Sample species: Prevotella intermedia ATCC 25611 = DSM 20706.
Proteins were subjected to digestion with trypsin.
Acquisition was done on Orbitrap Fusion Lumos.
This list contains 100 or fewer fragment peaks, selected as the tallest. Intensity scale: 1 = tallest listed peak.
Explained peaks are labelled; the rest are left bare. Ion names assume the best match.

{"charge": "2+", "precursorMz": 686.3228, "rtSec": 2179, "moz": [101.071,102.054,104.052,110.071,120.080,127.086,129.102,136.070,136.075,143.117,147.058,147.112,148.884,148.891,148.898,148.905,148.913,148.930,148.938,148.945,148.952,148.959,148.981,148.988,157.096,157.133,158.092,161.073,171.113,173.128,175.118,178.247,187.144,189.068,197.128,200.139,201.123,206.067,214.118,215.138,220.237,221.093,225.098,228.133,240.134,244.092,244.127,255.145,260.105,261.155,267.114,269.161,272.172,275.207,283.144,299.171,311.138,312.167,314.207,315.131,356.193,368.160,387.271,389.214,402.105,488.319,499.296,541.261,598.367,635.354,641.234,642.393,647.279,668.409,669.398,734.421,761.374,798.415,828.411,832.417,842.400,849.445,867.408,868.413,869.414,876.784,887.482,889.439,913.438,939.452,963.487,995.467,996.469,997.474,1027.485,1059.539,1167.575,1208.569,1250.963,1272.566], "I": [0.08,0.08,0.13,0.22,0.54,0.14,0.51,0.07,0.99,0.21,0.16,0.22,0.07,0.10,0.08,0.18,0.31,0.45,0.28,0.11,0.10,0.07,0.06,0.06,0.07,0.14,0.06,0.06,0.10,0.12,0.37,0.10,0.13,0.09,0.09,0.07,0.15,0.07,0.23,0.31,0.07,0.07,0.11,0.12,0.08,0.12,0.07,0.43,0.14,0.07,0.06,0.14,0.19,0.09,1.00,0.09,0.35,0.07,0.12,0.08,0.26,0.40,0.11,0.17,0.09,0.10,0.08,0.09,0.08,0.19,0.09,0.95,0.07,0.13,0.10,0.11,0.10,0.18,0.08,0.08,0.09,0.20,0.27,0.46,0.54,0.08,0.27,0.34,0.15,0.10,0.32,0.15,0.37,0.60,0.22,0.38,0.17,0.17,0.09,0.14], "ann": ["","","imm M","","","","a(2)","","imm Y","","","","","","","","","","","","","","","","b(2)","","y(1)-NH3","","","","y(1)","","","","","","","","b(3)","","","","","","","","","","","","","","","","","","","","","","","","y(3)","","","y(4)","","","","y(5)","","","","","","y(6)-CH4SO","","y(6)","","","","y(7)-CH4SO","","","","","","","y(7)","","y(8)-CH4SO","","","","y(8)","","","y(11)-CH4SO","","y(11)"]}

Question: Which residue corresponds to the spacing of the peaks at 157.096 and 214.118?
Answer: The peaks are 57.022 apart, matching glycine (G) with residue mass 57.021.

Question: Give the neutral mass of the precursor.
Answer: The value is 1370.631 Da, the product of (m/z − 1.00728) and 2.

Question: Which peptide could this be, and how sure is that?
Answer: VGGMNDYM(+15.99)TLVR
Probability: 99%
Further peaks fit a co-eluting peptide: FYGLGADGTVGANK, 2+, precursor 685.34. Ions: y(1) 147.112, y(2) 261.155, b(2) 311.138, b(3) 368.160, y(4) 389.214, y(8) 761.374, y(9) 832.417, y(10) 889.439, y(12) 1059.539